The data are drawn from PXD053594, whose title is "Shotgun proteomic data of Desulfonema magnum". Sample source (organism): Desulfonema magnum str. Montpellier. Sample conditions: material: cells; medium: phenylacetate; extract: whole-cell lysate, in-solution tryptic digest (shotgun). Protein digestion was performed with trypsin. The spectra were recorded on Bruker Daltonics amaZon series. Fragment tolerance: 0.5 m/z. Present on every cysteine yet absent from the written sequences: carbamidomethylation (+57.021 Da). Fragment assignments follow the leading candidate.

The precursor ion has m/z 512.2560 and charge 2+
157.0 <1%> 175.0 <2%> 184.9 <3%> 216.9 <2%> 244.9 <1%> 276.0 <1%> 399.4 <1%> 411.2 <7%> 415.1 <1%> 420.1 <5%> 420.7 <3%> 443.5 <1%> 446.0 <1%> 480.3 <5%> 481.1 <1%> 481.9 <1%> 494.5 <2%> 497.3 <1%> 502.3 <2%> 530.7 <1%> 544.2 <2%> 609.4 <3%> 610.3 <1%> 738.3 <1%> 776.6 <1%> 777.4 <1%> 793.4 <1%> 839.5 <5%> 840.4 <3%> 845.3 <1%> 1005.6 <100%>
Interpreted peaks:
ion	m/z
y_4	480.3
y_5	609.4
y_7	839.5
y_7 2+	420.1
b_2	184.9
b_5	544.2
y_7-H2O 2+	411.2
y_5 13C	610.3
y_7 13C	840.4
Peptide call: IATEEGFTR
Chance of being right: 99%
Molecular formula: C44H70N12O16; Mass error: -5.7 ppm; Bond coverage: 3 of 8; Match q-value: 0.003; Residues the ladder does not order: I1-A2, T3-E4, G6-R9